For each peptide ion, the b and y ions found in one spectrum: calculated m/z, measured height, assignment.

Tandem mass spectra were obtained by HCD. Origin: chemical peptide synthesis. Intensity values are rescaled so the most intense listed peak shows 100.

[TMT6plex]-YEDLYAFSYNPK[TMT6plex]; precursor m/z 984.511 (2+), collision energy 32
376.276 11 y1
393.234 12 b1
473.328 100 y2
522.276 14 b2
587.371 21 y3
637.303 68 b3
750.387 29 b4
837.467 19 y5
913.450 33 b5
1055.572 19 y7
1131.556 20 b7
1218.588 25 b8
1331.720 16 y9
1381.651 6 b9
1446.747 6 y10
1495.694 23 b10
1575.789 4 y11

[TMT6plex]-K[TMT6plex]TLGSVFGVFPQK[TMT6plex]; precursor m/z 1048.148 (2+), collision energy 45
376.276 94 y1
504.334 17 y2
522.845 23 b6^2+
587.428 86 b1
596.379 16 b7^2+
601.387 100 y3
624.889 24 b8^2+
688.476 38 b2
748.456 30 y4
801.560 14 b3
858.581 34 b4
945.613 60 b5
1044.682 29 b6
1191.750 19 b7
1248.772 43 b8
1347.840 10 b9

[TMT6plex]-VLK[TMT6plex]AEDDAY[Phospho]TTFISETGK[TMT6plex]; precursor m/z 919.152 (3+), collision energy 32
329.239 17 b1
376.276 23 y1
400.294 12 b3^2+
433.297 31 y2
435.812 6 b4^2+
442.323 6 b2
500.334 19 b5^2+
534.345 46 y3
557.847 61 b6^2+
615.361 94 b7^2+
650.879 18 b8^2+
663.387 26 y4
750.419 100 y5
772.394 36 b9^2+
822.918 17 b10^2+
863.504 45 y6
873.442 25 b11^2+
946.976 25 b12^2+
1003.518 27 b13^2+
1010.572 20 y7
1047.034 8 b14^2+
1114.687 4 b6
1157.566 4 y16^2+
1212.667 8 y9
1214.109 4 y17^2+
1526.734 12 y11
1641.761 5 y12

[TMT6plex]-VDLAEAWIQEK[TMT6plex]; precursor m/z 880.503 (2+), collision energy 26
329.239 47 b1
376.276 63 y1
444.266 100 b2
505.318 28 y2
557.350 41 b3
628.387 43 b4
633.377 60 y3
746.461 45 y4
757.429 56 b5
828.466 52 b6
932.540 39 y5
1003.577 58 y6
1014.546 44 b7
1127.630 42 b8
1132.620 30 y7
1203.657 29 y8
1255.688 13 b9
1316.741 55 y9
1384.731 33 b10
1431.768 32 y10

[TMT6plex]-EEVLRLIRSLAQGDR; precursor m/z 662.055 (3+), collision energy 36
175.119 100 y1
359.213 6 b1
428.758 6 b5^2+
488.255 6 b2
587.324 6 b3
619.893 6 b8^2+
746.379 6 y7
905.523 67 b14^2+

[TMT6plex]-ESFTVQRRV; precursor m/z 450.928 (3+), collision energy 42
118.086 3 y1
274.187 9 y2
359.213 44 b1
446.245 100 b2
496.785 10 y8^2+
539.298 6 b7^2+
593.313 54 b3
694.361 20 b4

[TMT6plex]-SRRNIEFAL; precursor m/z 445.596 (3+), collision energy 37
132.102 41 y1
203.139 10 y2
315.206 4 b3^2+
372.227 12 b4^2+
428.769 7 b5^2+
473.303 2 b2
493.291 100 b6^2+
566.825 32 b7^2+
602.343 7 b8^2+
985.574 1 b6